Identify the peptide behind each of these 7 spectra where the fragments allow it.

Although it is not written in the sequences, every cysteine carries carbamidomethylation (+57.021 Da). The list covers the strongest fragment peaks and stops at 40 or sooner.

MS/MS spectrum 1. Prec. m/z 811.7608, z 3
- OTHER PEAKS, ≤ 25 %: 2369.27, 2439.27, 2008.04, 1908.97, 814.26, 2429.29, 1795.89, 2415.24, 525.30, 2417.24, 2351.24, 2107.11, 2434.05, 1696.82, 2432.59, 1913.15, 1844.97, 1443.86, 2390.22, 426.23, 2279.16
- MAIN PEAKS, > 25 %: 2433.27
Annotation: nothing assigned
Possible identities: no reliable match

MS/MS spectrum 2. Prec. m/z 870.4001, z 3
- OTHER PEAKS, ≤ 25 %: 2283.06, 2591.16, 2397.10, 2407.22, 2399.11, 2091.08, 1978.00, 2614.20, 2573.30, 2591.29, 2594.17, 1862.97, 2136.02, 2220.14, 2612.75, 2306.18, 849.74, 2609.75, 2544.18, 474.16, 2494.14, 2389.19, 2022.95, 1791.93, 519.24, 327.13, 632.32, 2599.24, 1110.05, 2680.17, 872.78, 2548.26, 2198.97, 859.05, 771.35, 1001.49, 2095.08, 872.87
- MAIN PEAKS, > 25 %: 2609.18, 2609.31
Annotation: nothing assigned
Possible identities: unassigned

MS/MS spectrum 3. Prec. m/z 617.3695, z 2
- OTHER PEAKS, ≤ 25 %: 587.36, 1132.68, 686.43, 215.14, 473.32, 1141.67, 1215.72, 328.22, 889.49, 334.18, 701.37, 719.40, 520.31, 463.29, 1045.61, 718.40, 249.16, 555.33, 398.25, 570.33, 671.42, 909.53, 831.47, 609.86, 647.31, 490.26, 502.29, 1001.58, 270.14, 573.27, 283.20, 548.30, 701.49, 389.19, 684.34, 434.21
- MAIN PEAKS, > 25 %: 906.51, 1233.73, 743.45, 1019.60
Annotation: b(2)+ at 215.14, b(3)+ at 328.22, y(6)+ at 743.45, y(7)-NH3+ at 889.49, y(7)+ at 906.51, y(8)-H2O+ at 1001.58, y(8)+ at 1019.60, y(9)+ at 1132.68, precursor+ at 1233.73
Possible identities:
* TIIYLERVAR: 0.70
* anything else: 0.30

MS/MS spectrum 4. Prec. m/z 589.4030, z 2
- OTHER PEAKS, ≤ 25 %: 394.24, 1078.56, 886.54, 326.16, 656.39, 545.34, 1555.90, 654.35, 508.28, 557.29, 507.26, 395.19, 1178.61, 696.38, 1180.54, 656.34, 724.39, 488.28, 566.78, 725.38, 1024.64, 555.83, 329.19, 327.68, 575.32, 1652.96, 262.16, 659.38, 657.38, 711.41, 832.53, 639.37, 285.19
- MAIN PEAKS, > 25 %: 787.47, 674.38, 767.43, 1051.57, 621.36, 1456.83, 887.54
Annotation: nothing assigned
Possible identities: not identified

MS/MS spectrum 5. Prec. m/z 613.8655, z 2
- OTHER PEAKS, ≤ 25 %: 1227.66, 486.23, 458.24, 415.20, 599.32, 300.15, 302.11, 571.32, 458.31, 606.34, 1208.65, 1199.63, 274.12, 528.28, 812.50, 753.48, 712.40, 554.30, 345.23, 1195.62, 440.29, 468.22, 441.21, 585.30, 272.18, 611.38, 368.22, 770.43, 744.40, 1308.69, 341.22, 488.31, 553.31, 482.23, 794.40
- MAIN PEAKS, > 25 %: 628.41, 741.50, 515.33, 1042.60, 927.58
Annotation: int LAVG at 341.22, y(3)+ at 345.23, b(5)-H2O+ at 468.22, b(5)+ at 486.23, y(5)+ at 515.33, a(6)+ at 571.32, b(6)+ at 599.32, y(6)-NH3+ at 611.38, y(6)+ at 628.41, b(7)+ at 712.40, y(7)+ at 741.50
Possible identities:
* (+42.01)-MAAAVLLAVGLR: 0.45
* anything else: 0.55

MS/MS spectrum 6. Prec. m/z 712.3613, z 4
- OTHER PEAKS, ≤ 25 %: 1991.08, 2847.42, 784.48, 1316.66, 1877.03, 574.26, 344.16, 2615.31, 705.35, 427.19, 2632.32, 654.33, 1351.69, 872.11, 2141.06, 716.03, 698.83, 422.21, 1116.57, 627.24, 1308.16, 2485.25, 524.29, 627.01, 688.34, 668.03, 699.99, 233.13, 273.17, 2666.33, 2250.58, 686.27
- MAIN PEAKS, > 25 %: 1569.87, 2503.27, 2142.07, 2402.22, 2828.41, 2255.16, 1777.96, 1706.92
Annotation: nothing assigned
Possible identities: not identified

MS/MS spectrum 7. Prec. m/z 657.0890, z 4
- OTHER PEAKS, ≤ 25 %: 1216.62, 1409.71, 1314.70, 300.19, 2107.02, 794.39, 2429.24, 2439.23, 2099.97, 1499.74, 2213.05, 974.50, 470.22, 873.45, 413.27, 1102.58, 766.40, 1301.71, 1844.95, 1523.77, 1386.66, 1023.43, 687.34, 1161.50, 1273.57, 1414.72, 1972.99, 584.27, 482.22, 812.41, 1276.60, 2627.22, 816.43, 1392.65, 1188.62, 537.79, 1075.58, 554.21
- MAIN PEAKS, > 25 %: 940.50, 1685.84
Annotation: nothing assigned
Possible identities: no reliable match

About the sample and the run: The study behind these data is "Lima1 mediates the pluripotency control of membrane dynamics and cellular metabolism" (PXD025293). Derived from Mus musculus. The proteins underwent trypsin digestion. Analysis was carried out on timsTOF Pro. Fragment peaks have been charge-reduced to 1+ wherever their charge could be determined.